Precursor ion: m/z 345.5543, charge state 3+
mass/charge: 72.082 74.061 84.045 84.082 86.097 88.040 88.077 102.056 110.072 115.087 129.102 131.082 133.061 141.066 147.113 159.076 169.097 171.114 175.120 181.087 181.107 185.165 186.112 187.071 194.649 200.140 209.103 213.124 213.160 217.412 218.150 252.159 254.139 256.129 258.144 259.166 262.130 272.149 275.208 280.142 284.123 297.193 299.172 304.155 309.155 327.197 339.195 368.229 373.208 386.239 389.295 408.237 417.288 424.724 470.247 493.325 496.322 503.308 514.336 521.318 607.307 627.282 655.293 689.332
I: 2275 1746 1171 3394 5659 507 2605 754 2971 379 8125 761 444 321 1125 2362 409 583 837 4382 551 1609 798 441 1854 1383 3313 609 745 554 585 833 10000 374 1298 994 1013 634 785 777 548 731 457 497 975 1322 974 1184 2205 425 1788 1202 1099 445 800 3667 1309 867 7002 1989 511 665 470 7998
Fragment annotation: 74.06 -> y1++, 84.08 -> immonium K-NH3, 86.10 -> immonium L/I, 110.07 -> immonium H, 129.10 -> y1-H2O+, 147.11 -> y1+, 181.11 -> a2+, 200.14 -> y2-H2O+, 209.10 -> b2+, 218.15 -> y2+, 252.16 -> b5-H2O++, 262.13 -> b3-H2O+, 280.14 -> b3+, 297.19 -> int PAK, 368.23 -> int PAKA, 408.24 -> b4+, 417.29 -> y4+, 493.33 -> a5+, 503.31 -> b5-H2O+, 514.34 -> y5+, 521.32 -> b5+
Top hit: HAAKIPAKAK 0.99
Calculated mass: 1033.6396 Da | Precursor error: +1.4 ppm | Matched intensity: 45% | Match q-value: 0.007 | Protein: Pleckstrin homology domain-containing family G member 1 (PLEKHG1, Q9ULL1) | Residues: 419-428 | Taxon: Homo sapiens | Neutral mass: 1033.641 Da | Residues the ladder does not order: H1-A2, A7-K8

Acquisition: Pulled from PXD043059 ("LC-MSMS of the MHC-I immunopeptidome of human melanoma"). The sample was taken from Homo sapiens. Experimental condition: extract: MHC class I immunoprecipitated peptides. Take into account that no protease digestion was applied to these peptides. Instrument for these spectra: orbitrap.